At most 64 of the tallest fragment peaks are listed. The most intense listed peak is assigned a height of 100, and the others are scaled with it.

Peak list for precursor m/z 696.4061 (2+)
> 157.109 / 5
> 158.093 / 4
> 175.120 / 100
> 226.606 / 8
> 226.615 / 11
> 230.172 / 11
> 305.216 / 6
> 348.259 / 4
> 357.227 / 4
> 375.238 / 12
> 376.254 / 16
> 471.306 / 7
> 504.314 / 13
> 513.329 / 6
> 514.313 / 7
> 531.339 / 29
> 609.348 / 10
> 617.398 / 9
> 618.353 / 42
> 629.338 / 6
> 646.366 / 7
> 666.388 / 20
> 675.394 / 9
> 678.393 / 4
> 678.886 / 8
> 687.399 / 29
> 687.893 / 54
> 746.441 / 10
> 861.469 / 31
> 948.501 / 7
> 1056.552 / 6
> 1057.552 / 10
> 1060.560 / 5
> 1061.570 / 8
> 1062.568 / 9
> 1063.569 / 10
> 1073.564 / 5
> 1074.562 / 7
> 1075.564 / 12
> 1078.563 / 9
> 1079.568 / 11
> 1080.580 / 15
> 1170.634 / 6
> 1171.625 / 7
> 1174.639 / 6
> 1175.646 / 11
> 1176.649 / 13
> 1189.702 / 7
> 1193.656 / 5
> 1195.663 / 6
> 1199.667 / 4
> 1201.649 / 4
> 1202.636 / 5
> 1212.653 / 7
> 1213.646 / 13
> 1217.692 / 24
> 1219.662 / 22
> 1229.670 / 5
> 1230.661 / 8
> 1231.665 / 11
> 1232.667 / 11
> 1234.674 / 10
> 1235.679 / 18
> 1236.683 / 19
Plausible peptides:
#1 [TMTpro]-AQIEDSLRR - 99%
Modified residues: a TMTpro tag on the N-terminus
Chemical formula: C52[13C]7H103N17[15N]2O19
Monoisotopic mass: 1390.7853 Da
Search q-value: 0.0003
Taxon: Mus musculus
Neutral mass: 1390.798 Da
Peak identities: y1-H2O = 157.109, y1-NH3 = 158.093, y1 = 175.120, whole tag = 305.216, a1 = 348.259, internal SLR = 357.227, b1 = 376.254, b2 = 504.314, y4-H2O = 513.329, y4-NH3 = 514.313, y4 = 531.339, b8^2 = 609.348, b3 = 617.398, y5-NH3 = 629.338, y5 = 646.366, prec-H2O^2 = 687.399, prec-NH3^2 = 687.893, b4 = 746.441, b5 = 861.469, b6 = 948.501, b8 = 1217.692

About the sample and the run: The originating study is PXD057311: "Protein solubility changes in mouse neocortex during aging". Source organism: Mus musculus. Experimental condition: run type: fraction series; material: neocortex; fraction: basic pH fraction 54. Digestion was done with trypsin. MS instrument: Orbitrap Exploris 480 | fragmentation: HCD.